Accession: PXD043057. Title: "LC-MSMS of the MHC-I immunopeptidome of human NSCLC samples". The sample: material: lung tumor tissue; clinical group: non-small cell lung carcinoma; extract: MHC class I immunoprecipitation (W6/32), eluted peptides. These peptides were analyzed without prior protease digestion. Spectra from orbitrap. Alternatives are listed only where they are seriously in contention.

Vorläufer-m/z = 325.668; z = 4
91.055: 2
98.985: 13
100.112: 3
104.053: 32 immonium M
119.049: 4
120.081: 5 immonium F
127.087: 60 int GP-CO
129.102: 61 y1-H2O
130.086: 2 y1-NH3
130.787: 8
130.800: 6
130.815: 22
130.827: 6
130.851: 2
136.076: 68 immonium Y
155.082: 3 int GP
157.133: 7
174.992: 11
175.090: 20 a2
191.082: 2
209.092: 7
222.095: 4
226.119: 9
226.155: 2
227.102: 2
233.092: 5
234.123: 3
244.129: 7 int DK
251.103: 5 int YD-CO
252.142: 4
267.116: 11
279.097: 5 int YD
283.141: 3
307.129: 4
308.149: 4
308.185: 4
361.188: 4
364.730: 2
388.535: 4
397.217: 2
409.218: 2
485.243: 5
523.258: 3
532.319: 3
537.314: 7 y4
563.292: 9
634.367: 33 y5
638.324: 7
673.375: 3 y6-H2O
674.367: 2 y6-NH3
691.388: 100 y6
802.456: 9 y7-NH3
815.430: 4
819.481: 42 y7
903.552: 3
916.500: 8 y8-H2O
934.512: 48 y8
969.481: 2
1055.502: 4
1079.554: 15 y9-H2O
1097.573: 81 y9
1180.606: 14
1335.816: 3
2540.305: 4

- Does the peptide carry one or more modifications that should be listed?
  No modification to report.

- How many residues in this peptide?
  A total of 11 residues.

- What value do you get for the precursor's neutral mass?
  1298.643 Da. Working: subtract the proton mass 1.00728 from the m/z, then multiply by 4.

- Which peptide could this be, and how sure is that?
  AMYDKGPFRSK, 0.99

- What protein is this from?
  NAD(P)H dehydrogenase [quinone] 1 (NQO1, P15559), residues 131 to 141.